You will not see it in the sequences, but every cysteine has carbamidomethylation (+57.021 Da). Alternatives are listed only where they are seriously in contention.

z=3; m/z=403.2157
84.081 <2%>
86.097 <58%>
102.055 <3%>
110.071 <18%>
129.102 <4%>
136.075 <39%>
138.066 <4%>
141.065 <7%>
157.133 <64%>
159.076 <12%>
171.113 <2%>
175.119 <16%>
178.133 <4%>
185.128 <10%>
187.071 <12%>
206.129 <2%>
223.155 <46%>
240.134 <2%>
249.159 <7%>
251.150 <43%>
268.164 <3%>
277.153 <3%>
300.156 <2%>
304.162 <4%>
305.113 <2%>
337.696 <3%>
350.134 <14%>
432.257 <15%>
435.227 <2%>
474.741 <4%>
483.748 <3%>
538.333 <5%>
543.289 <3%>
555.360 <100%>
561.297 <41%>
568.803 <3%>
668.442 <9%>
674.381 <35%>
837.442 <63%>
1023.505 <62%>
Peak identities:
175.119  y1 +R
304.162  y2 +E
432.257  y3 +K
561.297  y4 +E
674.381  y5 +L
337.696  y5^2+
837.442  y6 +Y
483.748  y7^2+ +E
1023.505  y8 +G
568.803  y9^2+ +L
185.128  b2 +AL
543.289  y4-H2O
474.741  y7-H2O^2+
157.133  a2
159.076  GE-CO internal
171.113  LG internal
187.071  GE internal
249.159  YL-CO internal
277.153  YL internal
300.156  LGE internal
350.134  GEY internal
84.081  K-NH3 immonium
86.097  L/I immonium
102.055  E immonium
136.075  Y immonium
Assignment: ALGEYLEKER [0.99]
Mods: none; Calculated monoisotopic mass: 1206.6245 Da; Matched intensity: 66%; Cleavages seen: 9 of 9; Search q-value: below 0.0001; Protein: Dynein heavy chain, cytoplasmic (SMACR_00761, A0A8S9A2I0); Measured neutral mass: 1206.625 Da

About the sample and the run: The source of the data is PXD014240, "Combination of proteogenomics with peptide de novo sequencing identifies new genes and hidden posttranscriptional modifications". The sample comes from Sordaria macrospora. Recorded for this sample: strain: R19027 (wild type); genotype: wild type; genome: PRJNA391581; material: mycelium; time: 7 days; medium: BMM liquid medium; method: trypsin digestion, pH 8. Digestion of the proteins employed trypsin.